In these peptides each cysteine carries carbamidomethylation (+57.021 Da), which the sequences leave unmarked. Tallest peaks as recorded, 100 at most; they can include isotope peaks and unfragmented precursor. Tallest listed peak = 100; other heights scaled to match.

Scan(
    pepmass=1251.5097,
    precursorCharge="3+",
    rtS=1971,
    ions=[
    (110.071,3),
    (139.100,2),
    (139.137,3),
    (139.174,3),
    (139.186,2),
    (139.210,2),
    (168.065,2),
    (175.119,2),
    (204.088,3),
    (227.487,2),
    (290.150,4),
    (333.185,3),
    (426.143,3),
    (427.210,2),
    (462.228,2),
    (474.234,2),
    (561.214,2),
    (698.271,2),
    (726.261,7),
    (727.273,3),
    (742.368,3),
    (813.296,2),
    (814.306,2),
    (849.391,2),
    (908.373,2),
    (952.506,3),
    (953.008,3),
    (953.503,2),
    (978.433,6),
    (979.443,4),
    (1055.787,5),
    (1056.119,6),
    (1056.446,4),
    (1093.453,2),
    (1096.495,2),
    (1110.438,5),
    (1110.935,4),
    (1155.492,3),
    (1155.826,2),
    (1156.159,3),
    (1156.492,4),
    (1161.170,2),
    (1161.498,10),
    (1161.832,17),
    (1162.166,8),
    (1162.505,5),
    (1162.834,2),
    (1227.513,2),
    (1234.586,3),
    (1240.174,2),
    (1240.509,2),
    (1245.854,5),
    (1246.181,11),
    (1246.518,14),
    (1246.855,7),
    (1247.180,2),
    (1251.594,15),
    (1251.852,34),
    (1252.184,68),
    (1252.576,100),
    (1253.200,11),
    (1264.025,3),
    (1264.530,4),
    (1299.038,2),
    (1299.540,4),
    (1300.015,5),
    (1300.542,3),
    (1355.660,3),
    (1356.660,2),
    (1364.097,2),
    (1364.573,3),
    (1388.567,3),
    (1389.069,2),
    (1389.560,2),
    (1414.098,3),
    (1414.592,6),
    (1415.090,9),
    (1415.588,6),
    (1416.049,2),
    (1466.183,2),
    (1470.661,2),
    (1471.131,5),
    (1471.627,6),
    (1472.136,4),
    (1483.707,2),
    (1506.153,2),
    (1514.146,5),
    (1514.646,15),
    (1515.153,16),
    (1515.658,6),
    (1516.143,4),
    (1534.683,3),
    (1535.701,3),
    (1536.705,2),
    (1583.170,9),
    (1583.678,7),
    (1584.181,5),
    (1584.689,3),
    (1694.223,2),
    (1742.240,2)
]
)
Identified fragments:
1515.153: y27(2+) 2nd isotope
1514.646: y27(2+) isotope
1246.518: precursor-NH3(3+) 2nd isotope
1246.181: precursor-NH3(3+) isotope
1415.090: y25(2+) 2nd isotope
1246.855: precursor-NH3(3+) 3rd isotope
726.261: b6
978.433: y8
1414.592: y25(2+) isotope
1415.588: y25(2+) 3rd isotope
1515.658: y27(2+) 3rd isotope
1245.854: precursor-NH3(3+)
1514.146: y27(2+)
1299.540: y23(2+) isotope
979.443: y8 isotope
1534.683: y14
426.143: b4
333.185: y3
1414.098: y25(2+)
110.071: imm(H)
908.373: b8-H2O
813.296: b7
1299.038: y23(2+)
175.119: y1
698.271: a6
814.306: b7 isotope
849.391: y7
1093.453: y9
462.228: y4
1227.513: b11
Assignment: CQ(-17.03)PGYHSLTEAGCRPCSCNPSGSIDECNIETGR [70%]
Neutral mass: 3751.507 Da

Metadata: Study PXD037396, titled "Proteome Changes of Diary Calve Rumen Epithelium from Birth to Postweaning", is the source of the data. The biological source of the sample is Bos taurus. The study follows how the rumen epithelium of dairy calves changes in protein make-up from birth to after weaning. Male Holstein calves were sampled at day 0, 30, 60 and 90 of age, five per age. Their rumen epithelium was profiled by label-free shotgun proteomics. Sample conditions: strain: Holstein; material: rumen epithelium. Digest: trypsin. Measured on Q Exactive HF (HCD).